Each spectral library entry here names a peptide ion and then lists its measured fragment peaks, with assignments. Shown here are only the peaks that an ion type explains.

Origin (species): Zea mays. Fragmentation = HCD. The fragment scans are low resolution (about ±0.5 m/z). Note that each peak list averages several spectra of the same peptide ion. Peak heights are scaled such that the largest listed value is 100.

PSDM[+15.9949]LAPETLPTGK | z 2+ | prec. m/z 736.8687
(147.1,8) "y1"; (157.1,15) "a2"; (185.2,23) "b2"; (204.2,21) "y2"; (282.2,9) "b3-H2O"; (287.2,13) "y3-H2O";
(300.2,22) "b3"; (305.2,13) "y3"; (384.3,21) "y4-H2O"; (402.3,98) "y4"; (403.3,19) "y4 isotope"; (447.2,36) "b4";
(515.4,12) "y5"; (532.3,20) "a5"; (560.3,19) "b5"; (603.4,16) "a6"; (613.4,9) "b6-H2O"; (616.5,12) "y6";
(631.3,30) "b6"; (632.5,10) "b6 isotope"; (825.5,46) "y8-NH3"; (842.6,100) "y8"; (843.6,30) "y8 isotope"; (913.6,40) "y9";
(914.6,17) "y9 isotope"; (1026.7,14) "y10"; (1271.7,21) "y12-NH3"
Probability: 0.99